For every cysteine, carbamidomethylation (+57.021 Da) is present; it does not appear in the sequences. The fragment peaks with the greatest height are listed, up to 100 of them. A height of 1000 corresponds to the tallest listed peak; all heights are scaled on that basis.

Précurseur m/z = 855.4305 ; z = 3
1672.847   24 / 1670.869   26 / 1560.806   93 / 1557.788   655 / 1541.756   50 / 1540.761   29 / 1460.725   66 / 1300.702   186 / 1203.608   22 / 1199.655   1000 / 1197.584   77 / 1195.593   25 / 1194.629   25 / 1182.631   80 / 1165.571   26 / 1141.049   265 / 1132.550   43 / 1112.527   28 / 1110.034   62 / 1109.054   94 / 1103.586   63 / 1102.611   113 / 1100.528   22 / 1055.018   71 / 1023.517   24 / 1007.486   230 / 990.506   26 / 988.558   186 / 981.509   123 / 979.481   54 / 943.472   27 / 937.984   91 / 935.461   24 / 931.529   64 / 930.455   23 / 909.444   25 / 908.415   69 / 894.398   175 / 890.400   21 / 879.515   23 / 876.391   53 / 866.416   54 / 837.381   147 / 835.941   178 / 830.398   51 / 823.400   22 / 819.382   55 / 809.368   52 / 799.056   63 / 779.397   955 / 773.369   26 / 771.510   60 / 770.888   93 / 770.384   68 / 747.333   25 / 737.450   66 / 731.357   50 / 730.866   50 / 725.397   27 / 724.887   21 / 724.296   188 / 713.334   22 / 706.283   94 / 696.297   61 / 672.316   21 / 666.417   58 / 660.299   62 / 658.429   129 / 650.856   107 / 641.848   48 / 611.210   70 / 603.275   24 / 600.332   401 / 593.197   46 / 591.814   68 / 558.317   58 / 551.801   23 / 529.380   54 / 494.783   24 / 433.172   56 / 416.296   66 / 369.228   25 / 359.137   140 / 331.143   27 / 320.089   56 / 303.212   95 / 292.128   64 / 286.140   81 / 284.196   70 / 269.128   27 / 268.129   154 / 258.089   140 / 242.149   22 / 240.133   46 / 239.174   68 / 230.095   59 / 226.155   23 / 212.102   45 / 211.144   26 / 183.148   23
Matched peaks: y2 (303.212); y3 (416.296); y4 (529.380); y5 (658.429); y6 (771.510); y7 (931.529); y8 (988.558); y8(2+) (494.783); y9 (1102.611); y9(2+) (551.801); y10 (1199.655); y10(2+) (600.332); y11 (1300.702); y11(2+) (650.856); y12 (1460.725); y12(2+) (730.866); y13 (1557.788); y13(2+) (779.397); y14 (1670.869); y14(2+) (835.941); y16(2+) (937.984); y17(2+) (981.509); y18(2+) (1055.018); y19(2+) (1112.527); y20(2+) (1141.049); y21(2+) (1197.584); b3 (284.196); b6 (603.275); b8 (747.333); b9 (894.398); b10 (1007.486); b22(2+) (1195.593); y10-17 (1182.631); y10-17(2+) (591.814); y11-18(2+) (641.848); y13-17 (1540.761); y13-18(2+) (770.384); y13-17(2+) (770.888); b9-64 (830.398); b9-18 (876.391); int LP-28 (183.148); int LP (211.144); int PN (212.102); int PC-28 (230.095); int AIG (242.149); int PC (258.089); int IGD (286.140); int SGF (292.128); int GDM[Oxidation] (320.089); int GCI (331.143); int PCT (359.137); int IGDM[Oxidation] (433.172); y13-17 isotope (1541.756)
Peptide call: VAIGDM[Oxidation]SGFLPCTPNGCIELIKR
ID confidence: 0.99
Other possibilities: none in contention
Monoisotopic mass: 2563.2597 Da
Precursor mass error: +3.9 ppm
Observed mass: 2563.270 Da
Stretches of unproven order: V1-A2

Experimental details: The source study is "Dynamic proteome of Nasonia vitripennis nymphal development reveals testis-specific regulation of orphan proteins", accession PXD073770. The sample was obtained from Nasonia vitripennis. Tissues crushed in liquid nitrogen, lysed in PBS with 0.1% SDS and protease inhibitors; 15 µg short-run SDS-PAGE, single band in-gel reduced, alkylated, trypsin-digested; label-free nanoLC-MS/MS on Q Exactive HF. Protease used: trypsin. The peptides were measured on Q Exactive HF.